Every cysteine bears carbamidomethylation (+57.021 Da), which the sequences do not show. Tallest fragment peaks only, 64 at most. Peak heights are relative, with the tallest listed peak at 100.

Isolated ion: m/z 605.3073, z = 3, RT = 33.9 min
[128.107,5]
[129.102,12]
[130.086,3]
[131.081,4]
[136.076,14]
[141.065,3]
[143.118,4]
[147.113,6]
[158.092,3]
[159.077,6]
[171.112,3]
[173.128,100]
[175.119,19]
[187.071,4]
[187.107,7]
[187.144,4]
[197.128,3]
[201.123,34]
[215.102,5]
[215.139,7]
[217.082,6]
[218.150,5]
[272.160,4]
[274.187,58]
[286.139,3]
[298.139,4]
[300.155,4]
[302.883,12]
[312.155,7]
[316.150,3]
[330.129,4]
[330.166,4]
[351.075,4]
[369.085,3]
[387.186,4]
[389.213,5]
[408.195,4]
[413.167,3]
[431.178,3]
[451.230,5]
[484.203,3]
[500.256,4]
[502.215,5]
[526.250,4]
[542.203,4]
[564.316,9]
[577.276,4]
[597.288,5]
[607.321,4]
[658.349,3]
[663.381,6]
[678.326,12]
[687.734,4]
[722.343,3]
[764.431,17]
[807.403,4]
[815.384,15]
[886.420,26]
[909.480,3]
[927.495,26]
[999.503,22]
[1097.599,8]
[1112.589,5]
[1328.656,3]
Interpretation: SLADVDTILAHTMGDVR (near certain, 99%)
Chemical formula: C76H128N22O27S; Calculated mass: 1812.9040 Da; Precursor mass error: -2.2 ppm; Cleavages seen: 14 of 16; Protein match: Laminin subunit beta-2 (Lamb2, Q61292); Protein positions: 1566-1582; Taxon: Mus musculus; Observed mass: 1812.900 Da
Peak identities: y1-NH3 (158.092); int(AD-CO) (159.077); a2 (173.128); y1 (175.119); int(AD) (187.071); int(DV-CO) (187.107); int(TI-CO) (187.144); int(TI-H2O) (197.128); b2 (201.123); int(DV) (215.102); int(TI) (215.139); int(DT) (217.082); b3 (272.160); y2 (274.187); int(ADV) (286.139); int(VDT-H2O) (298.139); int(LAD) (300.155); int(DTI-H2O) (312.155); int(VDT) (316.150); int(DVD) (330.129); int(DTI) (330.166); b4 (387.186); y3 (389.213); y7++ (408.195); int(DVDT) (431.178); y9++ (500.256); y5 (577.276); y11++ (607.321); y6 (678.326); y15++ (807.403); y7 (815.384); y8 (886.420); y9 (999.503); y10 (1112.589); y12 (1328.656)
Probably mixed in: LGIYTVLFER (2+, m/z 605.84): b2 (171.112); y3 (451.230); y4 (564.316); y5 (663.381); y6 (764.431); y7 (927.495); y9 (1097.599)

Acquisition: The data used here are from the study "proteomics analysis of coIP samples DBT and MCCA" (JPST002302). The origin of the sample is Mus musculus. The protease here was trypsin. The fragmentation method was HCD, and the measurements were made on Q Exactive.